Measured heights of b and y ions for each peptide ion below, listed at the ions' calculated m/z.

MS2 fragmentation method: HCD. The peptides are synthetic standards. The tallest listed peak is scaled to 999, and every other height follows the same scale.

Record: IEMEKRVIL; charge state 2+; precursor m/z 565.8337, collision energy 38
132.102[61] <y1+>
243.134[455] <b2+>
245.186[45] <y2+>
374.174[19] <b3+>
394.210[47] <b6++>
443.744[54] <b7++>
444.770[154] <y7++>
500.286[194] <b8++>
500.355[109] <y4+>
509.292[149] <y8++>
628.450[548] <y5+>
757.493[440] <y6+>
787.413[53] <b6+>
886.482[148] <b7+>
888.534[999] <y7+>
999.566[111] <b8+>
1017.576[622] <y8+>

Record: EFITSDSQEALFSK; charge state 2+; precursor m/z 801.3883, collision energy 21
147.113[218] <y1+>
234.145[415] <y2+>
277.118[792] <b2+>
381.213[460] <y3+>
390.202[314] <b3+>
491.250[102] <b4+>
494.297[119] <y4+>
565.334[147] <y5+>
606.791[138] <y11++>
663.333[488] <y12++>
909.468[205] <y8+>
1024.495[311] <y9+>
1111.527[711] <y10+>
1212.574[999] <y11+>
1325.658[188] <y12+>

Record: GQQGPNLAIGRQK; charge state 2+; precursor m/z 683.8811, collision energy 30
147.113[67] <y1+>
186.087[616] <b2+>
275.171[50] <y2+>
314.146[196] <b3+>
371.167[148] <b4+>
431.272[58] <y3+>
450.275[10] <y8++>
488.294[799] <y4+>
498.801[238] <y9++>
527.312[391] <y10++>
546.799[15] <b11++>
591.341[535] <y11++>
601.378[480] <y5+>
610.828[33] <b12++>
672.415[838] <y6+>
695.347[80] <b7+>
766.384[57] <b8+>
785.499[211] <y7+>
879.468[65] <b9+>
899.542[66] <y8+>
996.595[637] <y9+>
1053.616[999] <y10+>
1092.591[73] <b11+>
1181.675[306] <y11+>
1220.649[33] <b12+>

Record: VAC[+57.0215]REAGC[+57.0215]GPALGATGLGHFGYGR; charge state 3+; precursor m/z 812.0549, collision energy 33
171.113[59] <b2+>
175.119[123] <y1+>
232.140[123] <y2+>
368.680[224] <y6++>
395.204[47] <y3+>
397.191[187] <y7++>
452.225[311] <y4+>
453.733[58] <y8++>
481.203[333] <b9++>
482.243[226] <y9++>
487.245[41] <b4+>
529.729[265] <b10++>
532.767[240] <y10++>
565.247[539] <b11++>
568.286[149] <y11++>
596.797[224] <y12++>
599.294[456] <y5+>
616.287[49] <b5+>
621.790[108] <b12++>
650.300[166] <b13++>
653.339[117] <y13++>
685.819[76] <b14++>
687.324[158] <b6+>
736.343[278] <b15++>
736.353[278] <y6+>
744.346[113] <b7+>
764.853[63] <b16++>
793.374[647] <y7+>
904.376[209] <b8+>
906.458[175] <y8+>
918.436[112] <b19++>
961.398[685] <b9+>
963.480[613] <y9+>
1020.481[54] <b21++>
1052.511[60] <y21++>
1064.527[512] <y10+>
1129.488[531] <b11+>
1132.526[82] <y22++>
1135.564[227] <y11+>
1192.586[999] <y12+>
1242.572[167] <b12+>
1299.593[108] <b13+>
1305.670[243] <y13+>
1370.630[70] <b14+>
1376.707[61] <y14+>

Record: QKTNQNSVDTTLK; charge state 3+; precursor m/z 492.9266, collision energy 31
147.113[219] <y1+>
236.629[7] <b4++>
257.161[7] <b2+>
260.197[153] <y2+>
289.163[4] <y5++>
300.659[14] <b5++>
338.697[17] <y6++>
358.208[15] <b3+>
361.245[128] <y3+>
382.213[15] <y7++>
401.196[17] <b7++>
462.292[301] <y4+>
472.251[97] <b4+>
577.319[999] <y5+>
600.310[53] <b5+>
665.833[7] <b12++>
674.857[50] <y12++>
676.388[444] <y6+>
714.353[21] <b6+>
763.420[388] <y7+>
801.385[22] <b7+>
877.463[137] <y8+>
1005.521[6] <y9+>

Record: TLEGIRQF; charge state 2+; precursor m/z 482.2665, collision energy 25
166.086[24] <y1+>
215.139[345] <b2+>
294.145[5] <y2+>
344.182[46] <b3+>
375.201[24] <y6++>
399.727[8] <b7++>
401.203[15] <b4+>
431.743[31] <y7++>
450.246[66] <y3+>
514.287[3] <b5+>
563.330[31] <y4+>
620.352[334] <y5+>
670.388[15] <b6+>
749.394[999] <y6+>
798.447[18] <b7+>
862.478[29] <y7+>

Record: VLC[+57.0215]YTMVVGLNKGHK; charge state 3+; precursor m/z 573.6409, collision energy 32
147.113[234] <y1+>
213.160[407] <b2+>
284.172[54] <y2+>
341.193[127] <y3+>
348.711[14] <y6++>
373.190[148] <b3+>
377.222[39] <y7++>
426.756[101] <y8++>
469.288[80] <y4+>
476.290[79] <y9++>
541.811[151] <y10++>
583.331[266] <y5+>
592.334[326] <y11++>
673.866[493] <y12++>
696.415[105] <y6+>
753.437[860] <y7+>
753.881[999] <y13++>
768.342[91] <b6+>
810.423[271] <y14++>
852.505[722] <y8+>
951.573[359] <y9+>
1082.614[228] <y10+>
1183.662[270] <y11+>
1346.725[51] <y12+>

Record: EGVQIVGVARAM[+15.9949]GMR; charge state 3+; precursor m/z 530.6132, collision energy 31
175.119[70] <y1+>
187.071[130] <b2+>
286.140[33] <b3+>
369.181[10] <y6++>
404.699[78] <y7++>
414.198[43] <b4+>
454.234[43] <y8++>
482.744[611] <y9++>
527.282[26] <b5+>
532.279[999] <y10++>
588.821[735] <y11++>
626.351[14] <b6+>
652.850[578] <y12++>
702.384[52] <y13++>
730.895[58] <y14++>

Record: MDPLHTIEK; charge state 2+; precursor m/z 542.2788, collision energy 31
147.113[94] <y1+>
247.075[184] <b2+>
276.155[46] <y2+>
314.177[47] <y5++>
344.127[26] <b3+>
348.163[4] <b6++>
370.719[24] <y6++>
389.239[26] <y3+>
419.245[999] <y7++>
457.212[4] <b4+>
476.759[144] <y8++>
490.287[93] <y4+>
594.270[5] <b5+>
627.346[265] <y5+>
695.318[19] <b6+>
740.430[93] <y6+>
808.402[5] <b7+>
837.483[424] <y7+>
937.445[28] <b8+>
952.510[103] <y8+>